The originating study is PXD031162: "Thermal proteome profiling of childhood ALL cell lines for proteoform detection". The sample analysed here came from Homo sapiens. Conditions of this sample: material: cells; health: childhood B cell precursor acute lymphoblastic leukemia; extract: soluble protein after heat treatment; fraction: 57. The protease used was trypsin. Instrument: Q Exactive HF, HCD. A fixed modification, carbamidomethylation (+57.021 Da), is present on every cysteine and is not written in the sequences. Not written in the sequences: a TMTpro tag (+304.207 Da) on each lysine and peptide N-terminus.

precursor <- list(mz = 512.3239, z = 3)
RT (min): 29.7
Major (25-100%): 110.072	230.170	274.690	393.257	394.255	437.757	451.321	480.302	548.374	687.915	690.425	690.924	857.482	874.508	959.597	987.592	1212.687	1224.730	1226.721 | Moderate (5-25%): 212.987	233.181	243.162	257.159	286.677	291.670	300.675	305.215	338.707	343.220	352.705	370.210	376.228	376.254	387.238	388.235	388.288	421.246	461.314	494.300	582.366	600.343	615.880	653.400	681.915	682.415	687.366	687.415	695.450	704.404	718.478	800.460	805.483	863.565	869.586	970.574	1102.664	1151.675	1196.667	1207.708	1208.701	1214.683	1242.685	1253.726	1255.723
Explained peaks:
mz,ion
451.321,y1 +K
548.374,y2 +P
274.690,y2²⁺
718.478,y4 +GL
461.314,b1 +R
704.404,b3 +NE
352.705,b3²⁺
874.508,b5 +LG
437.757,b5²⁺
987.592,b6 +L
494.300,b6²⁺
800.460,b4-NH3
857.482,b5-NH3
970.574,b6-NH3
959.597,a6
305.215,whole tag
ID: RNELGLPK 99%
Calculated mass: 1533.9488 Da
Intensity explained: 35%
Bonds covered: 6 of 7
Protein match: Proto-oncogene vav (VAV1, P15498)
Neutral mass: 1533.950 Da